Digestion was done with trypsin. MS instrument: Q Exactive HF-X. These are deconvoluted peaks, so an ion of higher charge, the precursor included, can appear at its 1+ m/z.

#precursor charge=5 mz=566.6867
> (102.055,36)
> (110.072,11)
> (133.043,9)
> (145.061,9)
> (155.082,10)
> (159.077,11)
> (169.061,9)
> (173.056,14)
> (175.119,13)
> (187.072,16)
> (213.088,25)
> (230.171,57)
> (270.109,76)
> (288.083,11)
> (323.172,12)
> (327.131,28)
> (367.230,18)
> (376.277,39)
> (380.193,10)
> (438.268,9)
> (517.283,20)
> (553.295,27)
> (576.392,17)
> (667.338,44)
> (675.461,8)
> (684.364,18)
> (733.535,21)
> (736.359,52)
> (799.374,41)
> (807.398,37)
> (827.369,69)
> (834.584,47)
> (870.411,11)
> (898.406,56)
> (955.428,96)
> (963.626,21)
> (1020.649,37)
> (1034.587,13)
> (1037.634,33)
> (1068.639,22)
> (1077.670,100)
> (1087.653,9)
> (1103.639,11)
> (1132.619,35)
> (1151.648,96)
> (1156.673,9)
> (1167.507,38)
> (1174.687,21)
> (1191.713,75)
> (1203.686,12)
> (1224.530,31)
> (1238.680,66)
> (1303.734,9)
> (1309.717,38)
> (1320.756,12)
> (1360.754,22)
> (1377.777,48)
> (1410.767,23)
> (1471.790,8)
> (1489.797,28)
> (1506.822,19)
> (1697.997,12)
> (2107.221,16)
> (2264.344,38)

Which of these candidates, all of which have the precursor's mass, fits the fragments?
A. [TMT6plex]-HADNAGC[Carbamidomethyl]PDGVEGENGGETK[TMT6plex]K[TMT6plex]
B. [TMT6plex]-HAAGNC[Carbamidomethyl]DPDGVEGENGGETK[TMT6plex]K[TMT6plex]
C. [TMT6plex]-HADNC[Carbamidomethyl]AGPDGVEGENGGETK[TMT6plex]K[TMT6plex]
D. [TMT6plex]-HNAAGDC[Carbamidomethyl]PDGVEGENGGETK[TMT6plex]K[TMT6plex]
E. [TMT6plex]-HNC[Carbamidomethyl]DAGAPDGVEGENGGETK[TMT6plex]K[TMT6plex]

Option C: [TMT6plex]-HADNC[Carbamidomethyl]AGPDGVEGENGGETK[TMT6plex]K[TMT6plex]. The matched b and y ions number 17 for A, 15 for B, 19 for C, 15 for D and 15 for E.

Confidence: secure
Fragment matches:
1077.670,y6
955.428,b7
270.109,int(GPD)
1191.713,y7
827.369,b5
230.171,intact tag
898.406,b6
1377.777,y9
834.584,y3
667.338,b4
799.374,a5
376.277,y1
1167.507,b9
1020.649,y5
102.055,Imm-E
1224.530,b10
327.131,int(GPDG)
1489.797,y10-NH3
553.295,b3
213.088,int(PD)
1360.754,y9-NH3
1174.687,y7-NH3
963.626,y4
733.535,y2
1506.822,y10
367.230,b1
187.072,int(AD)
173.056,int(DG)
1320.756,y8
159.077,int(AD-CO)
870.411,a6
110.072,Imm-H
155.082,int(GP)
1303.734,y8-NH3
438.268,b2
133.043,Imm-C(cam)
145.061,int(DG-CO)